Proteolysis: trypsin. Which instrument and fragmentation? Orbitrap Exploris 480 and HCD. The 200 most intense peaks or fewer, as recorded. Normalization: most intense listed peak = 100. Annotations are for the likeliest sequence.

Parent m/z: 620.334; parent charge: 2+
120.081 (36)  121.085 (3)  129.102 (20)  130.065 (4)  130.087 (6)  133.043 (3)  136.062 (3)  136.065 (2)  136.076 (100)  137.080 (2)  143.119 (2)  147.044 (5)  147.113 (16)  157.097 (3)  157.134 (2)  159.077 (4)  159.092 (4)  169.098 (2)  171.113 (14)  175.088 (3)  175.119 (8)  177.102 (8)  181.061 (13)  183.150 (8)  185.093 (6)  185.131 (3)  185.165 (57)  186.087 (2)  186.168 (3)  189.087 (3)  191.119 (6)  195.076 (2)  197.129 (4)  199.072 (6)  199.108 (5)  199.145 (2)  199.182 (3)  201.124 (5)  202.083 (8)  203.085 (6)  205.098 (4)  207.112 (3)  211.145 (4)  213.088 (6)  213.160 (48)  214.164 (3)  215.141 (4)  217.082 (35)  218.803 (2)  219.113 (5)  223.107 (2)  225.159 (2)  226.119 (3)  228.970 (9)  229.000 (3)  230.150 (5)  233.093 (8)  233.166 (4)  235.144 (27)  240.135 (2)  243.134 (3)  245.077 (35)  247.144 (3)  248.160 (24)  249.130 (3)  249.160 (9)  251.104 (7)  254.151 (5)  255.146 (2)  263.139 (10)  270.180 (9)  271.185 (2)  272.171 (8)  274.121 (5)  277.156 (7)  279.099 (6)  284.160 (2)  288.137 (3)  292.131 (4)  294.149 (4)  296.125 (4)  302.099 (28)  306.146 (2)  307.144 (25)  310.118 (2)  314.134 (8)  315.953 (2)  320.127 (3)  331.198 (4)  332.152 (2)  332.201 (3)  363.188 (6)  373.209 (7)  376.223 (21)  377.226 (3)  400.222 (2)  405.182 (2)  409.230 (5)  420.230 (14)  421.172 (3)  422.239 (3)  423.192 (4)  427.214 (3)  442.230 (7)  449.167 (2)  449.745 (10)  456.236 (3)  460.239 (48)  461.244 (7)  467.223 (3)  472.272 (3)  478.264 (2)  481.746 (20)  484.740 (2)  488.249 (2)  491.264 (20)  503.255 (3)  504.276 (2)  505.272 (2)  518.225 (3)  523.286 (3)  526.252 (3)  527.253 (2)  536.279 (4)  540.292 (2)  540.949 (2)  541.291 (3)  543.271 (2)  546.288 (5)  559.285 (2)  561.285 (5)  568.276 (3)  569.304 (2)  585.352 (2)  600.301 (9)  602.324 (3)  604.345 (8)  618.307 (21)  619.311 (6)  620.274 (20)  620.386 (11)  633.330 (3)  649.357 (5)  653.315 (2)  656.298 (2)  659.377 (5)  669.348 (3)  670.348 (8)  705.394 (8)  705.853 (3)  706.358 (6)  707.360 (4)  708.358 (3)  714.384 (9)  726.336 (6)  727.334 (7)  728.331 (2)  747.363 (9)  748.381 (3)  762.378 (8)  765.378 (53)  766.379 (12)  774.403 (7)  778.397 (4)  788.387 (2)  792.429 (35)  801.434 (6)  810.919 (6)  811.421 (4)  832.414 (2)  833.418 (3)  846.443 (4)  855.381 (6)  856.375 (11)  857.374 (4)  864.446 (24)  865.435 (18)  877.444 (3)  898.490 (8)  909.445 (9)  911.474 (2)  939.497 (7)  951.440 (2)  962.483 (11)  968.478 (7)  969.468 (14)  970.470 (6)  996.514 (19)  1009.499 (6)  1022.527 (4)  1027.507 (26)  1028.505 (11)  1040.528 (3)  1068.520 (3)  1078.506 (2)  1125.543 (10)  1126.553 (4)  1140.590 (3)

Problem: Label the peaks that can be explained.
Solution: 147.113 = y1 | 248.160 = y2 | 363.188 = y3 | 460.239 = y4 | 561.285 = y5 | 618.307 = y6 | 765.378 = y7 | 864.446 = y8 | 1027.507 = y9 | 1140.590 = y10 | 213.160 = b2 | 376.223 = b3 | 129.102 = y1-H2O | 130.087 = y1-NH3 | 230.150 = y2-H2O | 442.230 = y4-H2O | 543.271 = y5-H2O | 600.301 = y6-H2O | 747.363 = y7-H2O | 846.443 = y8-H2O | 1009.499 = y9-H2O | 604.345 = b5-H2O | 185.165 = a2 | 159.077 = int(GT) | 171.113 = int(TP-CO) | 177.102 = int(FG-CO) | 185.093 = int(PD-CO) | 189.087 = int(DT-CO) | 199.072 = int(DT-H2O) | 199.108 = int(TP) | 205.098 = int(FG) | 213.088 = int(PD) | 217.082 = int(DT) | 235.144 = int(YV-CO) | 247.144 = int(VF) | 249.160 = int(LY-CO) | 263.139 = int(YV) | 277.156 = int(LY) | 288.137 = int(FGT-H2O) | 296.125 = int(TPD-H2O) | 306.146 = int(FGT) | 314.134 = int(TPD) | 120.081 = F immonium | 136.076 = Y immonium | 121.085 = F immonium isotope | 137.080 = Y immonium isotope | 186.168 = a2 isotope | 214.164 = b2 isotope | 377.226 = b3 isotope | 461.244 = y4 isotope | 619.311 = y6 isotope | 766.379 = y7 isotope | 1028.505 = y9 isotope

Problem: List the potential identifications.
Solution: VLYVFGTPDTK, very strong, 99%
Likely also present: YDPSELLEM(+15.99)K (2+), giving 279.099 = b2 | 294.149 = y2 | 423.192 = y3 | 649.357 = y5 | 778.397 = y6 | 865.435 = y7 | 962.483 = y8